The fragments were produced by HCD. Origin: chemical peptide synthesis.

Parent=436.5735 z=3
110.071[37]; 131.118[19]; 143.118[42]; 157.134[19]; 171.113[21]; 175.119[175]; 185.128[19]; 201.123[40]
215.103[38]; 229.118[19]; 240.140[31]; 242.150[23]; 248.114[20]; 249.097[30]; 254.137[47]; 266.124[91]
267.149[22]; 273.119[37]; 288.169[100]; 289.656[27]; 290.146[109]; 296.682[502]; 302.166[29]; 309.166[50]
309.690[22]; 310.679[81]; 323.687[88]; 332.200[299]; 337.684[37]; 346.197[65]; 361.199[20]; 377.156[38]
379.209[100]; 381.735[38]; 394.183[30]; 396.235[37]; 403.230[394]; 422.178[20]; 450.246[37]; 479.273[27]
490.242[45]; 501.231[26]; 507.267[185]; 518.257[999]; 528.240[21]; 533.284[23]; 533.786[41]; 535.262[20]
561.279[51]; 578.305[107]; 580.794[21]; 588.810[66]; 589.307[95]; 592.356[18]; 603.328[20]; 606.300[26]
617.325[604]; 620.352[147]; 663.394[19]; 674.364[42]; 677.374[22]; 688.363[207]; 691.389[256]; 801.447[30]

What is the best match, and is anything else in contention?
LQHQLAVDLDR
Confidence: high, 99%

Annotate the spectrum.
175.119 [y1]; 290.146 [y2]; 403.230 [y3]; 518.257 [y4]; 617.325 [y5]; 309.166 [y5^2]; 688.363 [y6]; 801.447 [y7]; 533.786 [y9^2]; 242.150 [b2]; 379.209 [b3]; 507.267 [b4]; 254.137 [b4^2]; 620.352 [b5]; 310.679 [b5^2]; 691.389 [b6]; 346.197 [b6^2]; 273.119 [y2-NH3]; 501.231 [y4-NH3]; 588.810 [y10-H2O^2]; 589.307 [y10-NH3^2]; 361.199 [b3-H2O]; 490.242 [b4-NH3]; 603.328 [b5-NH3]; 302.166 [b5-NH3^2]; 674.364 [b6-NH3]; 337.684 [b6-NH3^2]; 479.273 [a4]; 592.356 [a5]; 663.394 [a6]; 143.118 [int(AV-CO)]; 157.134 [int(LA-CO)]; 171.113 [int(AV)]; 185.128 [int(LA)]; 201.123 [int(DL-CO)]; 215.103 [int(VD)]; 229.118 [int(DL)]; 266.124 [int(QH)]; 394.183 [int(QHQ)]; 450.246 [int(HQLA)]; 110.071 [imm. H]

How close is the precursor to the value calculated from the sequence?
The computed m/z is 436.5737; the error is therefore -0.5 ppm.